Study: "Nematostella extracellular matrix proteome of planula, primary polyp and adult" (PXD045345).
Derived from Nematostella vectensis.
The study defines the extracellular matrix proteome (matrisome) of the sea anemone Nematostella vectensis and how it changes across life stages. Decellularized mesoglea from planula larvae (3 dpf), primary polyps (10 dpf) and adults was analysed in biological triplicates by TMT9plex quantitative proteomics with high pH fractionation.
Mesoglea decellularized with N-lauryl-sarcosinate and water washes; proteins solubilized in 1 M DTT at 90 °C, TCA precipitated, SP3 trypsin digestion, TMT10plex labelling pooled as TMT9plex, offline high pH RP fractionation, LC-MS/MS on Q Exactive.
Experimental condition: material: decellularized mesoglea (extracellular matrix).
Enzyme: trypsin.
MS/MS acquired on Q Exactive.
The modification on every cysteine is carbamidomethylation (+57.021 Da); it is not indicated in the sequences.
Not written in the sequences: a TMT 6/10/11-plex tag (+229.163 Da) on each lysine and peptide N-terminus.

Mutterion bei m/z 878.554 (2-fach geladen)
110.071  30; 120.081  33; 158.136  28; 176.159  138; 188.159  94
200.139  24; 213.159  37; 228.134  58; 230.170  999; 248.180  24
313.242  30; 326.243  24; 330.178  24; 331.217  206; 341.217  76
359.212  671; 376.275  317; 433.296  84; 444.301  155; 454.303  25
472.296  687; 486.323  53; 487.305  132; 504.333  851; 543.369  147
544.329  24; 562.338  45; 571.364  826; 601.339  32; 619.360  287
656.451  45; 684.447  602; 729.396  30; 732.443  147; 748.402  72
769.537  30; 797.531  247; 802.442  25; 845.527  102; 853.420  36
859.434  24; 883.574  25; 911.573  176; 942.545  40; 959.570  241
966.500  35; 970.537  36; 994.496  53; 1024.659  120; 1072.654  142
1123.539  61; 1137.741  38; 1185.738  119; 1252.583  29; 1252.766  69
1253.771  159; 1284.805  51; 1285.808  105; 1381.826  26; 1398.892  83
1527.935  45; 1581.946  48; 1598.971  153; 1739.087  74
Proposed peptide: ELVLINLIDQK [0.99]
Elemental formula: C75[13C]8H144N16[15N]2O22 | Monoisotopic mass: 1755.0912 Da | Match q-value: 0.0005 | Measured neutral mass: 1755.093 Da | Residues the ladder does not order: none
Ions assigned: 200.14 -> int(IN-28); 213.16 -> int(LV); 228.13 -> int(IN); 230.17 -> cleaved tag; 326.24 -> int(LVL); 331.22 -> a1; 341.22 -> int(LIN); 359.21 -> b1; 376.28 -> y1; 444.30 -> a2; 454.30 -> int(LINL); 472.30 -> b2; 486.32 -> y2-18; 487.31 -> y2-17; 504.33 -> y2; 543.37 -> a3; 571.36 -> b3; 619.36 -> y3; 656.45 -> a4; 684.45 -> b4; 732.44 -> y4; 769.54 -> a5; 797.53 -> b5; 845.53 -> y5; 883.57 -> a6; 911.57 -> b6; 942.55 -> y6-17; 959.57 -> y6; 1024.66 -> b7; 1072.65 -> y7; 1137.74 -> b8; 1185.74 -> y8; 1252.77 -> b9; 1284.81 -> y9